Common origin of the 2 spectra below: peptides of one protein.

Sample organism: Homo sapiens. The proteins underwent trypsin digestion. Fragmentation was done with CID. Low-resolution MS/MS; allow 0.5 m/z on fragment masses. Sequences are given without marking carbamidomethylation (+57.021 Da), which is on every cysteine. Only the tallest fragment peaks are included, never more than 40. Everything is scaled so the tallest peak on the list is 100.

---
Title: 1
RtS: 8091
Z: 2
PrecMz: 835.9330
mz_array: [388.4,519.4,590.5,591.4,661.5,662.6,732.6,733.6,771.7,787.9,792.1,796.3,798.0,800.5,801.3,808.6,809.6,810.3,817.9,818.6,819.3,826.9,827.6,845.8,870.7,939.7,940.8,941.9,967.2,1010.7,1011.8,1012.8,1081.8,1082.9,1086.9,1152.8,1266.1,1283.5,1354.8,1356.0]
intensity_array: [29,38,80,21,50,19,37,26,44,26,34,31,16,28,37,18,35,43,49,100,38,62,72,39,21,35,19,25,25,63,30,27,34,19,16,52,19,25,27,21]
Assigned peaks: y(4) 388.4, y(5) 519.4, y(6) 590.5, y(6) isotope 591.4, y(7) 661.5, y(7) isotope 662.6, y(8) 732.6, y(15)²⁺ 771.7, b(7)-H2O 808.6, b(7)-NH3 809.6, parent-H2O²⁺ 826.9, y(9) 845.8, b(8) 939.7, b(8) isotope 940.8, b(9) 1010.7, b(9) isotope 1011.8, b(10) 1081.8, b(10) isotope 1082.9, y(11) 1086.9, b(11) 1152.8, b(13) 1354.8, b(13) isotope 1356.0
Match: [+27.9949]-TPTQEQLLAAAMAAAR [90%]

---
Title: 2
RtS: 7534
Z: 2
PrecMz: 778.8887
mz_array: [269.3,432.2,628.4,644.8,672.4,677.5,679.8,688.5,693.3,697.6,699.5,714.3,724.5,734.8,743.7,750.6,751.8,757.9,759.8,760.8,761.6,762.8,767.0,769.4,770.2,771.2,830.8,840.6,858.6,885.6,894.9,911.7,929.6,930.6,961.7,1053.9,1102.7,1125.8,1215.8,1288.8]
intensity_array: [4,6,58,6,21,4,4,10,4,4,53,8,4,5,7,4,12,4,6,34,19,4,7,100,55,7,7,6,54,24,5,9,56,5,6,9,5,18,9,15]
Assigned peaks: y(2) 269.3, y(3) 432.2, y(5) 628.4, b(6) 672.4, y(6) 699.5, b(8)-H2O 840.6, b(8) 858.6, y(8) 885.6, b(9)-H2O 911.7, b(9) 929.6, b(9) isotope 930.6, y(10) 1102.7, b(11) 1125.8, y(11) 1215.8, b(12) 1288.8
Match: LEVLGCSVAPVYSY [99%]

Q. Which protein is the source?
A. Adipocyte enhancer-binding protein 1 (AEBP1, Q8IUX7).

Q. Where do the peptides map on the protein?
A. LEVLGCSVAPVYSY (535-548), TPTQEQLLAAAMAAAR (778-793).

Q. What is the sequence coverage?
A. Sequence coverage is 3% (30 of 1158 residues).